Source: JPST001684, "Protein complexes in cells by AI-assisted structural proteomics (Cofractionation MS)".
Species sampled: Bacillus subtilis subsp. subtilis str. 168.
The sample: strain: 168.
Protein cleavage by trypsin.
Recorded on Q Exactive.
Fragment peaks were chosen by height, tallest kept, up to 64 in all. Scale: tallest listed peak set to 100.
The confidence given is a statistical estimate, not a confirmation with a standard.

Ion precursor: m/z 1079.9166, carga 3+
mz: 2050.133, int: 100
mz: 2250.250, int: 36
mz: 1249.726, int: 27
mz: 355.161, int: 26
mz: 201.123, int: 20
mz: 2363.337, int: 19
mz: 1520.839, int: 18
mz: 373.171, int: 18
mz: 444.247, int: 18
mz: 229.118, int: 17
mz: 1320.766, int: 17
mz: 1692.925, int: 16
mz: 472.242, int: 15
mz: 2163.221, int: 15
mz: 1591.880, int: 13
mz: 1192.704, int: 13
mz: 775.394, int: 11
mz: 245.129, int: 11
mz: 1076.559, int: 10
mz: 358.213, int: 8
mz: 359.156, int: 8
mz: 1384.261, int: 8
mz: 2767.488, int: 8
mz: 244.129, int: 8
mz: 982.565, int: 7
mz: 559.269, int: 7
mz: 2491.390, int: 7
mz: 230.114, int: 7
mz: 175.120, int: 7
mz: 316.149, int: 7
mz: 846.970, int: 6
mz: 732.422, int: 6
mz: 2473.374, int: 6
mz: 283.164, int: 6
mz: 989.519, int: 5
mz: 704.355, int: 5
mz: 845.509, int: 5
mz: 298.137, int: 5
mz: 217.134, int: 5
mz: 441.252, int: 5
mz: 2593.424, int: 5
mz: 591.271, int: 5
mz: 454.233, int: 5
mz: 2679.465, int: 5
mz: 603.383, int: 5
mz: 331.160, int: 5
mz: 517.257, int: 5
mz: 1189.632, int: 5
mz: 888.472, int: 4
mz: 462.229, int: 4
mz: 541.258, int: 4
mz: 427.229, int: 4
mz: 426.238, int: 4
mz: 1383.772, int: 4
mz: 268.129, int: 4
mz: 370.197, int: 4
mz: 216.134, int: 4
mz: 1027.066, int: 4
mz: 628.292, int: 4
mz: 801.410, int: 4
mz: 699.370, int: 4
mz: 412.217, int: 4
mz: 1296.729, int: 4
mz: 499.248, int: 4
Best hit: DLSGVSSTQISLPFITAGE(me)AGPLHLELTLTR [0.90]
Formula: C144H237N37O47; Calculated monoisotopic mass: 3236.7293 Da; Precursor error: -0.4 ppm; Explained intensity: 81%; Cleavages seen: 22 of 30; Source protein: Chaperone protein DnaK (dnaK, P17820); Position in protein: 242-272; Protein's organism: Bacillus subtilis; Precursor neutral mass: 3236.728 Da; Stretches of unproven order: D1-L2, P13-I15, G18-E19, P22-L23, L27-T30
Labelled peaks: y1 175.120, y5 603.383, y6 732.422, y7 845.509, y8 982.565, y10 1192.704, y11 1249.726, y12 1320.766, y14 1520.839, y15 1591.880, y16 1692.925, y16(2+) 846.970, y19 2050.133, y20 2163.221, y21 2250.250, y22 2363.337, y23 2491.390, y24(2+) 1296.729, y25 2679.465, y26(2+) 1383.772, b2 229.118, b3 316.149, b4 373.171, b5 472.242, b6 559.269, y23-H2O 2473.374, b3-H2O 298.137, b4-H2O 355.161, b5-H2O 454.233, b6-H2O 541.258, b7-H2O 628.292, a2 201.123, a5 444.247, int. PF-CO 217.134, int. TQ 230.114, int. SGV 244.129, int. PF 245.129, int. SGVS 331.160, int. LPF 358.213, y26(2+) iso1 1384.261